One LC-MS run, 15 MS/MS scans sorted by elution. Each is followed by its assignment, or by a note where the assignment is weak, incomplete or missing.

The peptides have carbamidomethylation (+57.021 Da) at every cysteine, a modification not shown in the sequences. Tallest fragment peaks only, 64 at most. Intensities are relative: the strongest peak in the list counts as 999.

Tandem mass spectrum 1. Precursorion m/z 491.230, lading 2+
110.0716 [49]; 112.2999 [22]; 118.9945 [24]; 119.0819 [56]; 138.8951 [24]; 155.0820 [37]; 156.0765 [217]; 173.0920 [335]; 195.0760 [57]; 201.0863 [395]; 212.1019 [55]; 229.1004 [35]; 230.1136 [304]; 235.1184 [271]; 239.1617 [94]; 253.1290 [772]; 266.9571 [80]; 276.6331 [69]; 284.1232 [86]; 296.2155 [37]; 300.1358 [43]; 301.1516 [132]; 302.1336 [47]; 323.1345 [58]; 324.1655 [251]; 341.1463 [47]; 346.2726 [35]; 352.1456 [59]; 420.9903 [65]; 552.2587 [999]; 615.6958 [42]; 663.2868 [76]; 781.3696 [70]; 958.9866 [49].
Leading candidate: AETQPMAPH, very likely
Species: Homo sapiens
What each peak is:
110.0716,immonium H
156.0765,y1+
173.0920,a2+
201.0863,b2+
212.1019,int(TQ-H2O)
229.1004,int(PM)
230.1136,int(TQ)
235.1184,y2-H2O+
253.1290,y2+
276.6331,y5++
284.1232,b3-H2O+
300.1358,int(PMA)
302.1336,b3+
324.1655,y3+
552.2587,y5+
663.2868,y6-NH3+
781.3696,y7+

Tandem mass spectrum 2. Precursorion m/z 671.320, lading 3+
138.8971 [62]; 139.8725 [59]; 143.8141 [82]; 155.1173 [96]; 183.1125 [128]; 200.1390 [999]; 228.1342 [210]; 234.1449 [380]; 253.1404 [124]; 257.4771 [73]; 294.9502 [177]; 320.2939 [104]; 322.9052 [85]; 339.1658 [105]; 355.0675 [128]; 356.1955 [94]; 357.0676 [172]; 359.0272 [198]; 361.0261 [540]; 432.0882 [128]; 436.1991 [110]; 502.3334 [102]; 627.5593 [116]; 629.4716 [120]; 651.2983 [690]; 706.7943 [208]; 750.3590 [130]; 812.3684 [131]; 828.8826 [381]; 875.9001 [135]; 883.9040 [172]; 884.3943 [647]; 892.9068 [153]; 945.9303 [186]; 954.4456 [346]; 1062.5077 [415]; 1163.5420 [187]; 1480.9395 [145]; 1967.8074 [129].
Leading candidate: NLQNNQHTPNTVSQSDSK, very likely
Species: Homo sapiens
What each peak is:
200.1390,a2+
228.1342,b2+
234.1449,y2+
339.1658,b3-NH3+
356.1955,b3+
436.1991,y4+
651.2983,y6+
750.3590,y7+
828.8826,y15++
883.9040,y16-H2O++
884.3943,y16-NH3++
892.9068,y16++
1062.5077,y10+
1163.5420,y11+

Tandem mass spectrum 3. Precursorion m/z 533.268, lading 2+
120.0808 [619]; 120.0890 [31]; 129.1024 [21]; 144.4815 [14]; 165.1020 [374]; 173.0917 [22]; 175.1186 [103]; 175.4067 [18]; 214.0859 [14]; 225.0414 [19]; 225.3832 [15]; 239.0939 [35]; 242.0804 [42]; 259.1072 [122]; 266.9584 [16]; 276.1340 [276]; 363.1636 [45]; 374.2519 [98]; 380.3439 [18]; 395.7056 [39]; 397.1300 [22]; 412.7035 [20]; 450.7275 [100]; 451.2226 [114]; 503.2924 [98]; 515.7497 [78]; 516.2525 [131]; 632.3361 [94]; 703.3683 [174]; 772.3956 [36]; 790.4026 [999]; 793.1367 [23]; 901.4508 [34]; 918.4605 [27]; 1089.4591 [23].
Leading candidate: FQSAEEAKR, near certain
Species: Homo sapiens
What each peak is:
120.0808,immonium F
175.1186,y1+
259.1072,b2-NH3+
276.1340,b2+
363.1636,b3+
374.2519,y3+
395.7056,y7++
450.7275,y8-H2O++
451.2226,y8-NH3++
503.2924,y4+
632.3361,y5+
703.3683,y6+
772.3956,y7-H2O+
790.4026,y7+
918.4605,y8+

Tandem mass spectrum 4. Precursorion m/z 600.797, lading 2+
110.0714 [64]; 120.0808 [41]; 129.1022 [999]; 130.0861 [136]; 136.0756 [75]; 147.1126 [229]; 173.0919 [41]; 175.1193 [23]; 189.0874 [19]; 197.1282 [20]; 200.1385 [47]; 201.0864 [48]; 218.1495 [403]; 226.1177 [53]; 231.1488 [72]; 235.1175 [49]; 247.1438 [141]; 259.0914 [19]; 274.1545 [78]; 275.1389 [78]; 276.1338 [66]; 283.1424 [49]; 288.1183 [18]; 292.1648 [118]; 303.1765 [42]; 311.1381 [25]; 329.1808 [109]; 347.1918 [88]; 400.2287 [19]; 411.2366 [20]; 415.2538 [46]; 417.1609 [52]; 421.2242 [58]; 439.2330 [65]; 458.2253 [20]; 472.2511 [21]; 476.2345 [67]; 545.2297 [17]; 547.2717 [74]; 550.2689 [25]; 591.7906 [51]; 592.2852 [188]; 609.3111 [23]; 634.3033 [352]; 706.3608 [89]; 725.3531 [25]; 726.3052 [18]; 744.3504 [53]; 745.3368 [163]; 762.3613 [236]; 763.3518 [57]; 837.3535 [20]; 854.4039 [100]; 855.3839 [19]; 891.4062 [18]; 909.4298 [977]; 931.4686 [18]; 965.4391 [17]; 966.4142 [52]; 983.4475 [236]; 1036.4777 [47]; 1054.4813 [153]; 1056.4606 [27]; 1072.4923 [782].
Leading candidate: KYFQSAEEAK, near certain
Species: Homo sapiens
What each peak is:
120.0808,immonium F
129.1022,y1-H2O+
130.0861,y1-NH3+
136.0756,immonium Y
147.1126,y1+
173.0919,int(AE-CO)
200.1385,y2-H2O+
201.0864,int(AE)
218.1495,y2+
259.0914,int(EE)
274.1545,b2-H2O+
275.1389,b2-NH3+
276.1338,int(FQ)
283.1424,int(YF-CO)
288.1183,int(SAE)
292.1648,b2+
311.1381,int(YF)
329.1808,y3-H2O+
347.1918,y3+
411.2366,a3+
417.1609,int(SAEE)
421.2242,b3-H2O+
439.2330,b3+
458.2253,y4-H2O+
476.2345,y4+
547.2717,y5+
550.2689,b4-NH3+
591.7906,precursor-H2O++
592.2852,precursor-NH3++
634.3033,y6+
744.3504,y7-H2O+
745.3368,y7-NH3+
762.3613,y7+
854.4039,b7+
909.4298,y8+
965.4391,b8-H2O+
966.4142,b8-NH3+
983.4475,b8+
1036.4777,b9-H2O+
1054.4813,b9+
1072.4923,y9+

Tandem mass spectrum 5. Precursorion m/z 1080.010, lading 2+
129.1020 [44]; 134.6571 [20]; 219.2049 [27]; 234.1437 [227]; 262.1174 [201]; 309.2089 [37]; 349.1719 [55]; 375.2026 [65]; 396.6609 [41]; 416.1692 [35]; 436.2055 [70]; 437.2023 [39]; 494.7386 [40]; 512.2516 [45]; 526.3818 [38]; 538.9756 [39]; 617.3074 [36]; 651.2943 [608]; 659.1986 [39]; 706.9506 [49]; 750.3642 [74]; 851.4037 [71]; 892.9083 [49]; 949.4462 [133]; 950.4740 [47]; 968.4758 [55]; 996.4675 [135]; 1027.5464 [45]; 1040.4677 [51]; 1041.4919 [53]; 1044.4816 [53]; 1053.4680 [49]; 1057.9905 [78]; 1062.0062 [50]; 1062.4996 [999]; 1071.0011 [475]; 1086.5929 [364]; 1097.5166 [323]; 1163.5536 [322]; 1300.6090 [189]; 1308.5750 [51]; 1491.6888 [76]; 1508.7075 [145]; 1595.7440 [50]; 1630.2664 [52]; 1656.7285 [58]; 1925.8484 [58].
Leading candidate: FNLQNNQHTPNTVSQSDSK, near certain
Species: Homo sapiens
What each peak is:
129.1020,y1-H2O+
234.1437,y2+
262.1174,b2+
349.1719,y3+
375.2026,b3+
436.2055,y4+
617.3074,b5+
651.2943,y6+
750.3642,y7+
851.4037,y8+
892.9083,y16++
949.4462,y17++
996.4675,b8+
1044.4816,y10-H2O+
1062.4996,y10+
1071.0011,precursor-H2O++
1097.5166,b9+
1163.5536,y11+
1300.6090,y12+
1491.6888,b13-NH3+
1508.7075,b13+
1595.7440,b14+
1656.7285,y15+
1925.8484,b17+

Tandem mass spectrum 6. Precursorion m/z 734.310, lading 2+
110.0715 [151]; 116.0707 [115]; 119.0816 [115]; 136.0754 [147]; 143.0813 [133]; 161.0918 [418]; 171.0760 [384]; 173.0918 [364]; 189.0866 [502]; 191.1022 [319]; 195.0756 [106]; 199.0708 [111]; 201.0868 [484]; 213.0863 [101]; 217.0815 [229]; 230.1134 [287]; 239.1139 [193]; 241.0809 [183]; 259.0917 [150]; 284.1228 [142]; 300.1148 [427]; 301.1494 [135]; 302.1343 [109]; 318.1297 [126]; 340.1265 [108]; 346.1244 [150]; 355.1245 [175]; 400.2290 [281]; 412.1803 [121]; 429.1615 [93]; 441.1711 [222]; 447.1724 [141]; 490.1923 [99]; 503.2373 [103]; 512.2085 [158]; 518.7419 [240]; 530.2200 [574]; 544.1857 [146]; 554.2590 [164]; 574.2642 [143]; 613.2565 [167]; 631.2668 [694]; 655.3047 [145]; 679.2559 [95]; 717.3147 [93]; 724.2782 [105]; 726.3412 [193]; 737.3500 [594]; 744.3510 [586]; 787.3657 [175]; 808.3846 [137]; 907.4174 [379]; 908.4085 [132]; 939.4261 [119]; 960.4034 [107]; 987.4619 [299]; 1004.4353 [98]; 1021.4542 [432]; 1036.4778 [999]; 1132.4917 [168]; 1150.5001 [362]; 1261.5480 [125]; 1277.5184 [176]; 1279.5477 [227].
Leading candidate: TSEENYLTHSDTA, very likely
Species: Homo sapiens
What each peak is:
110.0715,immonium H
136.0754,immonium Y
161.0918,a2+
171.0760,b2-H2O+
173.0918,y2-H2O+
189.0866,b2+
191.1022,y2+
199.0708,int(SE-H2O)
217.0815,int(SE)
239.1139,int(TH)
241.0809,int(EE-H2O)
259.0917,int(EE)
318.1297,b3+
340.1265,int(HSD)
346.1244,int(SEE)
429.1615,b4-H2O+
441.1711,int(THSD)
447.1724,b4+
512.2085,y5-H2O+
530.2200,y5+
544.1857,b5-NH3+
613.2565,y6-H2O+
631.2668,y6+
724.2782,b6+
726.3412,y7-H2O+
744.3510,y7+
907.4174,y8+
1004.4353,y9-NH3+
1021.4542,y9+
1132.4917,y10-H2O+
1150.5001,y10+
1277.5184,b11+
1279.5477,y11+

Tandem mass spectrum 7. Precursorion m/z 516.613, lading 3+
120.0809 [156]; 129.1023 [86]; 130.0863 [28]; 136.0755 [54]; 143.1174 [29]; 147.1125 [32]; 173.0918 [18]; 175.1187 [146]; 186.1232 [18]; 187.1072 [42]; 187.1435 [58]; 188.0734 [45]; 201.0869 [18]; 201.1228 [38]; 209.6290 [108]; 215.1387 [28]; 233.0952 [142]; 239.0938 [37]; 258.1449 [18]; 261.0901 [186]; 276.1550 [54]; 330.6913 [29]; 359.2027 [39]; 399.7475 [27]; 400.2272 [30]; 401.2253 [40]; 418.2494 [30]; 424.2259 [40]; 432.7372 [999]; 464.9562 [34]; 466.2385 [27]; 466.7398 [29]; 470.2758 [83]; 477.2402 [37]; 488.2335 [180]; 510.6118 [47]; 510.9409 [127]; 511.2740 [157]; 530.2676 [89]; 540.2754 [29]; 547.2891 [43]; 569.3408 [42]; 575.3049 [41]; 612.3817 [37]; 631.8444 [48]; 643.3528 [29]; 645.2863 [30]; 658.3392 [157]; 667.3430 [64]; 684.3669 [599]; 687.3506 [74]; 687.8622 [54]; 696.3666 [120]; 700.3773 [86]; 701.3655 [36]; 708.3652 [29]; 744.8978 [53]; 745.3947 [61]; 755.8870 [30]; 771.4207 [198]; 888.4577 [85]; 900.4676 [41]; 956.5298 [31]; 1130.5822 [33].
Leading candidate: REIAVDFGLESRR, near certain
Species: Homo sapiens
What each peak is:
120.0809,immonium F
175.1187,y1+
209.6290,y3++
330.6913,y5++
359.2027,y6++
401.2253,y3-NH3+
418.2494,y3+
424.2259,y7-NH3++
432.7372,y7++
470.2758,b4+
510.6118,precursor-H2O+++
510.9409,precursor-NH3+++
511.2740,precursor-NH3+++ isotope
530.2676,y4-NH3+
547.2891,y4+
569.3408,b5+
575.3049,y10++
631.8444,y11++
643.3528,y5-NH3+
667.3430,b6-NH3+
684.3669,b6+
696.3666,y12++
700.3773,y6-NH3+
888.4577,b8+
1130.5822,b10+

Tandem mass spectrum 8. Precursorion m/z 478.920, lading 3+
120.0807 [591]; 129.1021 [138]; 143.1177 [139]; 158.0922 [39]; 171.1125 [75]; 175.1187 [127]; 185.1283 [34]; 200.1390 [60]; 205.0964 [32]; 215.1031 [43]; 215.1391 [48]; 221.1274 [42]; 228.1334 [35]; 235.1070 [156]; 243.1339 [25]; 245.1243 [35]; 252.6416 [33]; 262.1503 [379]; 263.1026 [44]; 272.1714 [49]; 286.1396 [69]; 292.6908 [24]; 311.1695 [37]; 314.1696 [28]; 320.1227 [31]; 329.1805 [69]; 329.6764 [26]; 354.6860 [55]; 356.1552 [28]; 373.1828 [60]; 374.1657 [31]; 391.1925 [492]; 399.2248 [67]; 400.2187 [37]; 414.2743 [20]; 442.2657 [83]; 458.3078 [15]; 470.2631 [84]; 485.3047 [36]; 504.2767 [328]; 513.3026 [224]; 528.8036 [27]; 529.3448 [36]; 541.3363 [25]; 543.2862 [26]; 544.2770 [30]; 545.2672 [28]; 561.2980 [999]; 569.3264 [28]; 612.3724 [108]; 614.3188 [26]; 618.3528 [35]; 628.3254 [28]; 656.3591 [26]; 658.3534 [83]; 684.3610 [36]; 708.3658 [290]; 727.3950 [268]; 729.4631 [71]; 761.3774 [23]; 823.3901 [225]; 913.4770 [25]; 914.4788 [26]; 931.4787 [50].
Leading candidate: [Carbamyl]-REIAVDFGLESR, very likely
Species: Homo sapiens
What each peak is:
120.0807,immonium F
143.1177,int(AV-CO)
158.0922,y1-NH3+
171.1125,int(AV)
175.1187,y1+
185.1283,int(IA)
205.0964,int(FG)
215.1031,int(VD)
215.1391,int(EI-CO)
235.1070,int(DF-CO)
243.1339,int(EI)
245.1243,y2-NH3+
252.6416,y4++
262.1503,y2+
263.1026,int(DF)
286.1396,int(AVD)
314.1696,int(EIA)
320.1227,int(DFG)
354.6860,y6++
373.1828,y3-H2O+
374.1657,y3-NH3+
391.1925,y3+
399.2248,int(IAVD)
504.2767,y4+
543.2862,y5-H2O+
544.2770,y5-NH3+
561.2980,y5+
708.3658,y6+
823.3901,y7+

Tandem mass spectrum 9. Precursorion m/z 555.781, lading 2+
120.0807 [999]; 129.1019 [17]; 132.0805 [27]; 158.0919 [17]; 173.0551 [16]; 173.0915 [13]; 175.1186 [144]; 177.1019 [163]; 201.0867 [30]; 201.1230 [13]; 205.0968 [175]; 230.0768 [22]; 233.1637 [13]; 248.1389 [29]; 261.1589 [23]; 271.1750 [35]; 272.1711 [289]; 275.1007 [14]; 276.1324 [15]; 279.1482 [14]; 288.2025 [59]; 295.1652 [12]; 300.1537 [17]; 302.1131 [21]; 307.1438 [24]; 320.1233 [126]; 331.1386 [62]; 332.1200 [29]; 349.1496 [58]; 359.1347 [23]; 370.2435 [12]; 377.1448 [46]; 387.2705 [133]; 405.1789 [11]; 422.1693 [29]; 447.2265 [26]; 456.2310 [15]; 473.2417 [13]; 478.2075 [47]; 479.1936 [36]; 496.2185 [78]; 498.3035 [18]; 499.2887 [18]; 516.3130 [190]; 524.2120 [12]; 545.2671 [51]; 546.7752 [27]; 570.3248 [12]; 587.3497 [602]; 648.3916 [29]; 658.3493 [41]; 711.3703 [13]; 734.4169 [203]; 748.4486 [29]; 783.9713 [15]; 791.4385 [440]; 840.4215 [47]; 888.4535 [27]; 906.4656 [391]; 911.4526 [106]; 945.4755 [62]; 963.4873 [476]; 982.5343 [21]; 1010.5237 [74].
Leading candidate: FGDGFAEVLR, near certain
Species: Homo sapiens
What each peak is:
120.0807,immonium F
158.0919,y1-NH3+
173.0551,int(GD)
173.0915,int(AE-CO)
175.1186,y1+
177.1019,a2+
201.0867,int(AE)
205.0968,b2+
230.0768,int(GDG)
271.1750,y2-NH3+
276.1324,int(GFA)
288.2025,y2+
300.1537,int(AEV)
302.1131,b3-H2O+
320.1233,b3+
349.1496,a4+
359.1347,b4-H2O+
370.2435,y3-NH3+
377.1448,b4+
387.2705,y3+
405.1789,int(GFAE)
473.2417,y9-H2O++
496.2185,a5+
498.3035,y4-H2O+
499.2887,y4-NH3+
516.3130,y4+
524.2120,b5+
546.7752,precursor-H2O++
570.3248,y5-NH3+
587.3497,y5+
734.4169,y6+
791.4385,y7+
888.4535,y8-H2O+
906.4656,y8+
945.4755,y9-H2O+
963.4873,y9+

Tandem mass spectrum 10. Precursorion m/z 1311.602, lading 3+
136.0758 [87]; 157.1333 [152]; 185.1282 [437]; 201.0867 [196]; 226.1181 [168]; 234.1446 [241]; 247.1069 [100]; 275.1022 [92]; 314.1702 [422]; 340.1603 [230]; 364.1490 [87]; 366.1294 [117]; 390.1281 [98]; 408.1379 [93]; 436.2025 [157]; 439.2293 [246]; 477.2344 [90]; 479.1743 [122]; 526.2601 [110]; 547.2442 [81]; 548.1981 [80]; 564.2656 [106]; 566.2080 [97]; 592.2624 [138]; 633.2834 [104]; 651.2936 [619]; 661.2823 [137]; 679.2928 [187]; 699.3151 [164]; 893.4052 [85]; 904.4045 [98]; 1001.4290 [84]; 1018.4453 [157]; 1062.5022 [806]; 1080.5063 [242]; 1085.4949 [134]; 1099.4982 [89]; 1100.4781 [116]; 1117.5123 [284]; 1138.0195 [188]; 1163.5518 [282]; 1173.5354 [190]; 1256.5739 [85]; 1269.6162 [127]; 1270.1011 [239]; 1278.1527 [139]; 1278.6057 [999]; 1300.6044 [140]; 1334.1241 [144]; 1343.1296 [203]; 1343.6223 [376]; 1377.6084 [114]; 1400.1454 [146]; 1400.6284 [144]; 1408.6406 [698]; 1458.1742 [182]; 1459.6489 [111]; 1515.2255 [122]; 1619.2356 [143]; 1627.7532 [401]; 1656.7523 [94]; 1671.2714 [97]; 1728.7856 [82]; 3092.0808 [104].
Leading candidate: IAEYDSPQNVMEPLADFNLQ[Deamidated]NNQHTPNTVSQSDSK, likely; alternatively IAEYDSPQNVMEPLADFN[Deamidated]LQNNQHTPNTVSQSDSK, long shot; alternatively IAEYDSPQNVMEPLADFNLQNN[Deamidated]QHTPNTVSQSDSK, long shot; alternatively IAEYDSPQNVMEPLADFNLQN[Deamidated]NQHTPNTVSQSDSK, long shot
Species: Homo sapiens
What each peak is under the best match:
136.0758,immonium Y
157.1333,a2+
185.1282,b2+
201.0867,int(AE)
226.1181,int(PQ)
234.1446,y2+
314.1702,b3+
340.1603,int(PQN)
364.1490,int(AEY)
366.1294,int(YDS)
390.1281,int(EYD-H2O)
408.1379,int(EYD)
436.2025,y4+
439.2293,int(PQNV)
477.2344,b4+
479.1743,int(AEYD)
564.2656,y5+
592.2624,b5+
633.2834,y6-H2O+
651.2936,y6+
661.2823,b6-H2O+
679.2928,b6+
699.3151,int(PQNVME)
893.4052,y16++
904.4045,b8+
1001.4290,b9-NH3+
1018.4453,b9+
1062.5022,y10+
1080.5063,y19++
1099.4982,b10-H2O+
1100.4781,b10-NH3+
1117.5123,b10+
1138.0195,y20++
1163.5518,y11+
1173.5354,y21++
1270.1011,y23-NH3++
1278.6057,y23++
1300.6044,y12+
1334.1241,y24-H2O++
1343.1296,y24++
1343.6223,y24++ isotope
1377.6084,b12+
1400.1454,y25-NH3++
1408.6406,y25++
1458.1742,y26++
1619.2356,y29-NH3++
1627.7532,y29++
1656.7523,y15+
1671.2714,y30++
1728.7856,y31++

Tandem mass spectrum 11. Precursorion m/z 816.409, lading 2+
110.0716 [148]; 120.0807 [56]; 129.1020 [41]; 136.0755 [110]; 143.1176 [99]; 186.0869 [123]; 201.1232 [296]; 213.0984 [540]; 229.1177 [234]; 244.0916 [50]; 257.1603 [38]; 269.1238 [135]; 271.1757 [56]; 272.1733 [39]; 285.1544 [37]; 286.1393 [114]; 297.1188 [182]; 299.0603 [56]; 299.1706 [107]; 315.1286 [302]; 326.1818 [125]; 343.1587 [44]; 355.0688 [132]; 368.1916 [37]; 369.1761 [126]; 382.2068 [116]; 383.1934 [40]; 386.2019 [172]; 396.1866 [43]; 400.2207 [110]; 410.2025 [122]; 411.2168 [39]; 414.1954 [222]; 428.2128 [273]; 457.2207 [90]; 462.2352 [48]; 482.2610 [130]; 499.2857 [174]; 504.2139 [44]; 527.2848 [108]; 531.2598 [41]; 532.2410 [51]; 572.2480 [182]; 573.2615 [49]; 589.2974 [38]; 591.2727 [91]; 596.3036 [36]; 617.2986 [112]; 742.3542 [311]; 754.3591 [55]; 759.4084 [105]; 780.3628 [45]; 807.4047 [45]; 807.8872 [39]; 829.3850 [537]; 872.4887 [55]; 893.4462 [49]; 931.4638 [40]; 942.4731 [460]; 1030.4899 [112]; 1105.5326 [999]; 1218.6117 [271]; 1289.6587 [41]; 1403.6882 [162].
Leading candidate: VEGGAIYLSGIDMIHG, near certain
Species: Homo sapiens
What each peak is:
110.0716,immonium H
136.0755,immonium Y
186.0869,int(GGA)
201.1232,a2+
213.0984,y2+
229.1177,b2+
244.0916,int(EGG)
286.1393,b3+
299.1706,int(GGAI)
315.1286,int(EGGA)
326.1818,y3+
343.1587,b4+
386.2019,a5+
396.1866,b5-H2O+
414.1954,b5+
457.2207,y4+
499.2857,a6+
527.2848,b6+
572.2480,y5+
742.3542,y7+
807.4047,precursor-H2O++
807.8872,precursor-NH3++
829.3850,y8+
942.4731,y9+
1105.5326,y10+
1218.6117,y11+
1289.6587,y12+
1403.6882,y14+

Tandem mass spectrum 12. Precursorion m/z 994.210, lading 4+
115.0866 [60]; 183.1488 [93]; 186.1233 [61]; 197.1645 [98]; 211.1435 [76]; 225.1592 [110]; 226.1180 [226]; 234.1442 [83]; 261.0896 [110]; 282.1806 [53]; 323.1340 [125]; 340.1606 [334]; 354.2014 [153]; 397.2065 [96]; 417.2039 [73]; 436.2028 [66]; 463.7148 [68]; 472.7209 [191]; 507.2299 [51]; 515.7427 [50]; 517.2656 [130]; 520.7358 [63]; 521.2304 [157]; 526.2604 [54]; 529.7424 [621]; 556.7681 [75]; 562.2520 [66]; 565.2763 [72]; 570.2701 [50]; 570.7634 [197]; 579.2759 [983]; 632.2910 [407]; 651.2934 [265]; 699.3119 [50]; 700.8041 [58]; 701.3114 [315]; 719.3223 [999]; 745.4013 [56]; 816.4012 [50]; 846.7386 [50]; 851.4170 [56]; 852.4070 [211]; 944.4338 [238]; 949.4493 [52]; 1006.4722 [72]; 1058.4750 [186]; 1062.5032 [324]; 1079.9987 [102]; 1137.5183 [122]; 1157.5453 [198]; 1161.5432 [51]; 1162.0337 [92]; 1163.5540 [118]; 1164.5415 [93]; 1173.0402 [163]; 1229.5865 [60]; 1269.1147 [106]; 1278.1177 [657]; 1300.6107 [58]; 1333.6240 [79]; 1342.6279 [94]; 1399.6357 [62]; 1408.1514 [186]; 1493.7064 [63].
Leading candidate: [Acetyl]-IAEYDSPQNVMEPLADFNLQNNQHTPNTVSQSDSK, very likely
Species: Homo sapiens
What each peak is:
234.1442,y2+
282.1806,int(PLA)
340.1606,int(PQN)
397.2065,int(PLAD)
417.2039,y8-H2O++
436.2028,y4+
570.2701,int(PQNVM)
651.2934,y6+
699.3119,int(PQNVME)
852.4070,y23+++
949.4493,y17++
1006.4722,y18++
1062.5032,y10+
1079.9987,y19++
1137.5183,y20++
1163.5540,y11+
1173.0402,y21++
1229.5865,y22++
1278.1177,y23++
1300.6107,y12+
1333.6240,y24-H2O++
1342.6279,y24++
1399.6357,y25-NH3++
1408.1514,y25++

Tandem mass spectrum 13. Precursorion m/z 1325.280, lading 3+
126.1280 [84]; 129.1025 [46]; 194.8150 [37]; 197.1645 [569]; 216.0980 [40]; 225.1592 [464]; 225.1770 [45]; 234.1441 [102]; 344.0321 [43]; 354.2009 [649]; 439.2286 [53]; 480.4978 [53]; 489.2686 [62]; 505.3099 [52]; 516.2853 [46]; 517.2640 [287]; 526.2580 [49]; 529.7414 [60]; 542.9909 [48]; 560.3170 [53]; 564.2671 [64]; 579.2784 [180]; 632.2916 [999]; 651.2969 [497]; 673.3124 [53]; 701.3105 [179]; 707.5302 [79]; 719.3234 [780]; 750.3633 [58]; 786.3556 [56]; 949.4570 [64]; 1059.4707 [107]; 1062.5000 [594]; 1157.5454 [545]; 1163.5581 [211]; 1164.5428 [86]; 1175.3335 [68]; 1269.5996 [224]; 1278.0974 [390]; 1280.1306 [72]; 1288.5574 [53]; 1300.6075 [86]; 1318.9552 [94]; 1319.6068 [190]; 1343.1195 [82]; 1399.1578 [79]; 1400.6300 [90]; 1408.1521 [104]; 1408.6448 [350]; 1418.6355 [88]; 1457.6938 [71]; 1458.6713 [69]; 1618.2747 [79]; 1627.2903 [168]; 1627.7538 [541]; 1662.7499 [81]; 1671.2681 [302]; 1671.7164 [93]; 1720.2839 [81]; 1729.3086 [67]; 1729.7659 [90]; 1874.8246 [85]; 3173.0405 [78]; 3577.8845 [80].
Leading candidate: [Acetyl]-IAEYDSPQNVMEPLADFNLQNNQHTPNTVSQSDSK, very likely
Species: Homo sapiens
What each peak is:
129.1025,y1-H2O+
234.1441,y2+
439.2286,int(PQNV)
564.2671,y5+
651.2969,y6+
750.3633,y7+
949.4570,y17++
1062.5000,y10+
1163.5581,y11+
1164.5428,y21-NH3++
1269.5996,y23-NH3++
1278.0974,y23++
1300.6075,y12+
1319.6068,precursor-NH3+++
1399.1578,y25-H2O++
1408.1521,y25++
1457.6938,y26++
1618.2747,y29-H2O++
1627.2903,y29++

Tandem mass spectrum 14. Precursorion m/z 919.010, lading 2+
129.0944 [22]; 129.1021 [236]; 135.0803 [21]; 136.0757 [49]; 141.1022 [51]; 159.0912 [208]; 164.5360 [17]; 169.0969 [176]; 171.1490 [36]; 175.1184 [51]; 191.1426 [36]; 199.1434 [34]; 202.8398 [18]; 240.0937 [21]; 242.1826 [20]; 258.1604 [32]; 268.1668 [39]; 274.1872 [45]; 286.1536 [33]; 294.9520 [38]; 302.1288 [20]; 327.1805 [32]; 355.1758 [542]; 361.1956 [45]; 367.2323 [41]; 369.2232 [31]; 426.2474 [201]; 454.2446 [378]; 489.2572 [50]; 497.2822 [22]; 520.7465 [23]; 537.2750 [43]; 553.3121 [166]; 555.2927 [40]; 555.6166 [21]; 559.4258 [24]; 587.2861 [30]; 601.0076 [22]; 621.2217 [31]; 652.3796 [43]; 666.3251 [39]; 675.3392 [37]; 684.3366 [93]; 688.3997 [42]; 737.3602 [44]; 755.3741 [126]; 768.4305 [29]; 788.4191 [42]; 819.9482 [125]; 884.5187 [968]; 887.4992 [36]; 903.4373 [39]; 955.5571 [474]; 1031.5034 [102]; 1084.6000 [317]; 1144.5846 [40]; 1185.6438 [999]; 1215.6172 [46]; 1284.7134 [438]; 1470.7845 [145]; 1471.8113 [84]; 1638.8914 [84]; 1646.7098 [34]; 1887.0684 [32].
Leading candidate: VVPAWVTEAPVATLEVR, near certain
Species: Homo sapiens
What each peak is:
141.1022,int(PA-CO)
159.0912,immonium W
169.0969,int(PA)
171.1490,a2+
175.1184,y1+
199.1434,b2+
258.1604,int(WV-CO)
268.1668,int(VPA)
274.1872,y2+
286.1536,int(WV)
355.1758,int(PAW)
367.2323,b4+
454.2446,int(VPAW)
553.3121,b5+
555.2927,int(PAWVT)
652.3796,b6+
684.3366,int(PAWVTE)
688.3997,y6+
819.9482,y15++
884.5187,y8+
955.5571,y9+
1084.6000,y10+
1185.6438,y11+
1284.7134,y12+
1470.7845,y13+
1638.8914,y15+

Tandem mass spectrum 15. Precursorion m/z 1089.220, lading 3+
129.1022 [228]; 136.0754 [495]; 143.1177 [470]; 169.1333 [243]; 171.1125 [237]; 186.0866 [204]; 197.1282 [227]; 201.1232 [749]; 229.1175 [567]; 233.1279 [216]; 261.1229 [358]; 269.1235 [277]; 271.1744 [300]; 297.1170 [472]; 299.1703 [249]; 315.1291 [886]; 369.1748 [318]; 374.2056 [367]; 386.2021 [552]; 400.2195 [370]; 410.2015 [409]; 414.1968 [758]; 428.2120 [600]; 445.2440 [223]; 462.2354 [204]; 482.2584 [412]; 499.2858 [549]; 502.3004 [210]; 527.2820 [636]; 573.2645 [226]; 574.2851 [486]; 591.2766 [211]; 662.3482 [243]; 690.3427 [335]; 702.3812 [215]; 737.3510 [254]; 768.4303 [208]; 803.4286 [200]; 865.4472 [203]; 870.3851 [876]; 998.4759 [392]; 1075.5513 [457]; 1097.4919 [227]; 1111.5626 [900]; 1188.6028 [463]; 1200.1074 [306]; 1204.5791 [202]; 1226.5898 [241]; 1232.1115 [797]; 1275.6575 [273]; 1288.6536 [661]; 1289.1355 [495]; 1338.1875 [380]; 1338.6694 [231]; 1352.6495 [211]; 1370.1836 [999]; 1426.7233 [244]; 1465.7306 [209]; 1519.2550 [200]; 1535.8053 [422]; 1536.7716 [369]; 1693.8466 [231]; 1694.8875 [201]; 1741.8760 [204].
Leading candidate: VEGGAIYLSGIDM[Oxidation]IHGTPVLDIKPYIAEYD, very likely
Species: Homo sapiens
What each peak is:
136.0754,immonium Y
143.1177,int(GI-CO)
169.1333,int(PV-CO)
171.1125,int(GI)
186.0866,int(GGA)
197.1282,int(PV)
201.1232,a2+
229.1175,b2+
233.1279,int(PY-CO)
261.1229,int(PY)
299.1703,int(GGAI)
315.1291,int(EGGA)
374.2056,int(PYI)
386.2021,a5+
414.1968,b5+
445.2440,int(PYIA)
499.2858,a6+
502.3004,int(IKPY)
527.2820,b6+
574.2851,int(PYIAE)
662.3482,a7+
690.3427,b7+
737.3510,int(PYIAEY)
803.4286,b8+
870.3851,y7+
998.4759,y8+
1111.5626,y9+
1188.6028,y21++
1200.1074,y22-CH4SO++
1226.5898,y10+
1232.1115,y22++
1288.6536,y23++
1338.1875,y24-CH4SO++
1370.1836,y24++
1426.7233,y25++
1519.2550,y28++
1535.8053,y13+
1693.8466,y15+

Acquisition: Sample origin: Homo sapiens. Peptide fragmentation: HCD.